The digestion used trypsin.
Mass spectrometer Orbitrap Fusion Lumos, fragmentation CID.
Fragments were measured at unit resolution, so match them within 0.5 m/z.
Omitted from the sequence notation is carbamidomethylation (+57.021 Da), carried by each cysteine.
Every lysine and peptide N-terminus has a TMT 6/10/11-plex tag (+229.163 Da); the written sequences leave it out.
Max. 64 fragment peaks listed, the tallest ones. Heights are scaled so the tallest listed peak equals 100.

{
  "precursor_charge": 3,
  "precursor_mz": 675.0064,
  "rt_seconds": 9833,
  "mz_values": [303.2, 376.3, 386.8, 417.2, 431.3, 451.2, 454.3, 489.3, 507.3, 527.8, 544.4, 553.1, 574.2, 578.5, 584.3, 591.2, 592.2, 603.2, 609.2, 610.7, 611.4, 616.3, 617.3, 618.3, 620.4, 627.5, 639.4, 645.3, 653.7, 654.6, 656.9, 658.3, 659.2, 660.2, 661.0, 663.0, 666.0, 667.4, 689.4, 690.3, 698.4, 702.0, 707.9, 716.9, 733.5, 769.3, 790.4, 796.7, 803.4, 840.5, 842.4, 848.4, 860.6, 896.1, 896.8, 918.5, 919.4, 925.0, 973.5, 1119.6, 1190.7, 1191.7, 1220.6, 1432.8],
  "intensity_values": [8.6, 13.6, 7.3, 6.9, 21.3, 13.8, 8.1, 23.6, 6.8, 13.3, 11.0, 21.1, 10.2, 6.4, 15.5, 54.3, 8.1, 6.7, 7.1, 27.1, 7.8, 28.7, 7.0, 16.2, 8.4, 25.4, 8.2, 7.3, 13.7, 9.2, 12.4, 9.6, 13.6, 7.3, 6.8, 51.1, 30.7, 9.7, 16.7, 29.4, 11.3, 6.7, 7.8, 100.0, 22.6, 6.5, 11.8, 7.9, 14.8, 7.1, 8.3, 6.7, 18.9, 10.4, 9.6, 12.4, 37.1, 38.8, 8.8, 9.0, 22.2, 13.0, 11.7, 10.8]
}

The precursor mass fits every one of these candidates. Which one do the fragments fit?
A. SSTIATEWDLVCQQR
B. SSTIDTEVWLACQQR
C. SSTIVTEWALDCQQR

SSTIATEWDLVCQQR (A).

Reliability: 0.99
Ions assigned: 303.2 (y2) | 431.3 (y3) | 553.1 (b8^2 or y8^2) | 574.2 (y4-NH3) | 591.2 (y4) | 592.2 (y4 M+1) | 610.7 (b9^2) | 618.3 (b4) | 658.3 (b10-H2O^2) | 667.4 (b10^2) | 689.4 (b5) | 690.3 (y5) | 707.9 (b11-H2O^2) | 716.9 (b11^2) | 790.4 (b6) | 796.7 (b12^2) | 803.4 (y6) | 918.5 (y7) | 919.4 (b7) | 925.0 (b14^2) | 1220.6 (b9) | 1432.8 (b11)